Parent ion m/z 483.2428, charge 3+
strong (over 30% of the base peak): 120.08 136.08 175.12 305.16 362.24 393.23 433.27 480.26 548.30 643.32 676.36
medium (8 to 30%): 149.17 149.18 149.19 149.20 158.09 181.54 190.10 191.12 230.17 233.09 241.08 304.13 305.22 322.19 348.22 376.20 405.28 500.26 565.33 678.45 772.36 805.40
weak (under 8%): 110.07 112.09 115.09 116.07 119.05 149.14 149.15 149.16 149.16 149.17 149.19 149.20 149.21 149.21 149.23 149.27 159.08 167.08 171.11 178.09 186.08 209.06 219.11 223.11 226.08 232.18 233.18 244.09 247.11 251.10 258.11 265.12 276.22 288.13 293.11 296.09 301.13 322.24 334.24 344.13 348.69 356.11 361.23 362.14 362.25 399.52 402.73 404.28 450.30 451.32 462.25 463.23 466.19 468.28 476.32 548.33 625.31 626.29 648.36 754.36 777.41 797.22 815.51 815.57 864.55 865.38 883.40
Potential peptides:
  [TMTpro]-GADQEYSAFR, probability 0.99
Mods: a TMTpro tag on the N-terminus | Error: +0.1 ppm | Matched intensity: 69% | Bond coverage: 9 of 9 | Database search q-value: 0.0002 | Measured neutral mass: 1446.707 Da | Order not fixed by the main ion series: none
Peak identities: 136.08 imm Y | 548.30 b3 | 433.27 b2 | 480.26 y4 | 643.32 y5 | 362.24 b1 | 175.12 y1 | 305.16 y2-NH3 | 676.36 b4 | 120.08 imm F | 393.23 y3 | 772.36 y6 | 405.28 a2 | 322.19 y2 | 305.22 cleaved tag | 158.09 y1-NH3 | 233.09 YS-H2O internal | 191.12 AF-CO internal | 805.40 b5 | 376.20 y3-NH3 | 626.29 y5-NH3 | 265.12 EY-CO internal | 648.36 a4 | 258.11 QE internal | 223.11 YS-CO internal | 777.41 a5 | 462.25 y4-H2O | 463.23 y4-NH3 | 754.36 y6-H2O | 219.11 AF internal | 293.11 EY internal | 625.31 y5-H2O | 251.10 YS internal | 159.08 SA internal | 883.40 y7-NH3 | 334.24 a1 | 244.09 DQ internal | 112.09 imm R-NH3

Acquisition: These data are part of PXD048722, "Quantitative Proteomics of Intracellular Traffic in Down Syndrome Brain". Source organism: Mus musculus. Sample conditions: strain: Ts65Dn x B6C3F1 offspring; material: cerebral cortex synaptic fraction; extract: Triton-insoluble synaptic fraction. Digest: trypsin. Measurements were performed with Orbitrap Fusion as the instrument.